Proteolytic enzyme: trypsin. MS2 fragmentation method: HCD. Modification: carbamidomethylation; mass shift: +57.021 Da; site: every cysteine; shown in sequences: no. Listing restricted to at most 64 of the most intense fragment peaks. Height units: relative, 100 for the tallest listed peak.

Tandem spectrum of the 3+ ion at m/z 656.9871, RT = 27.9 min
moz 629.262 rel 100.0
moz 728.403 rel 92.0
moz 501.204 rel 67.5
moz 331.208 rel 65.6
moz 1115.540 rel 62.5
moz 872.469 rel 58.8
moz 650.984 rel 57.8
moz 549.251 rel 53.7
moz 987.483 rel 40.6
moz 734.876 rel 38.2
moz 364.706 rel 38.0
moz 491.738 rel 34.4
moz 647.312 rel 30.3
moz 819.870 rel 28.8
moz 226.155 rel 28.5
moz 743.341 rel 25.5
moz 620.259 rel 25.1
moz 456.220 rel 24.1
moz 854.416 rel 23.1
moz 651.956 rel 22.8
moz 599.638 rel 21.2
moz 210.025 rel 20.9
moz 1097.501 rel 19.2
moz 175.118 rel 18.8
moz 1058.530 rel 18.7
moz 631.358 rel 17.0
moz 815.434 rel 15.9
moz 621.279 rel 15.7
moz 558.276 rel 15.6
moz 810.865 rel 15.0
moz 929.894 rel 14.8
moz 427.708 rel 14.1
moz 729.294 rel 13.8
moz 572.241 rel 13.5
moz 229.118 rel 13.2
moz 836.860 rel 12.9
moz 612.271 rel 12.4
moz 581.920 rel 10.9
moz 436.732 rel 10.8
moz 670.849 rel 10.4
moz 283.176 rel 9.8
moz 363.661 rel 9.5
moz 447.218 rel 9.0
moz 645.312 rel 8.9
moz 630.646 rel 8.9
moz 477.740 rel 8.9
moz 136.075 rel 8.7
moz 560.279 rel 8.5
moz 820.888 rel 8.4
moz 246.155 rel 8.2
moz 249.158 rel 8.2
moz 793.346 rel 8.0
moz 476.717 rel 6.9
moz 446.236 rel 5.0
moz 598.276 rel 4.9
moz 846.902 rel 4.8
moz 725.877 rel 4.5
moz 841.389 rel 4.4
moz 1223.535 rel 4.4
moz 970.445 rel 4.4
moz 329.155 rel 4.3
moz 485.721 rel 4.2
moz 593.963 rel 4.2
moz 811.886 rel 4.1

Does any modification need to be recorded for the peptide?
No, nothing to report.

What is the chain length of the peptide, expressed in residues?
Residue count: 21.

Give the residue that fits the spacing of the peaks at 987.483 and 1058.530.
Subtraction gives 71.047, which matches the residue mass of alanine (A) (71.037).

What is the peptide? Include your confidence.
GDRGDAGPKGADGSPGKDGVR
Match confidence: confident
Competing matches: none

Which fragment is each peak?
175.12 (y1 +R); 331.21 (y3 +GV); 446.24 (y4 +D); 631.36 (y6 +GK); 728.40 (y7 +P); 364.71 (y7 2+); 815.43 (y8 +S); 436.73 (y9 2+ +G); 987.48 (y10 +D); 1058.53 (y11 +A); 1115.54 (y12 +G); 558.28 (y12 2+); 670.85 (y14 2+ +PK); 734.88 (y16 2+ +AG); 599.64 (y19 3+ +RGD); 329.16 (b3 +GDR); 501.20 (b5 +GD); 572.24 (b6 +A); 629.26 (b7 +G); 363.66 (b8 2+ +P); 854.42 (b9 +K); 427.71 (b9 2+); 456.22 (b10 2+ +G); 491.74 (b11 2+ +A); 1097.50 (b12 +D); 549.25 (b12 2+); 621.28 (b14 2+ +GS); 819.87 (b18 2+); 970.45 (y10-NH3); 725.88 (y16-H2O 2+); 811.89 (y18-H2O 2+); 447.22 (b10-H2O 2+); 1223.54 (b14-H2O); 612.27 (b14-H2O 2+); 810.87 (b18-H2O 2+); 650.98 (p-H2O 3+); 226.16 (int(PK)); 283.18 (int(GPK))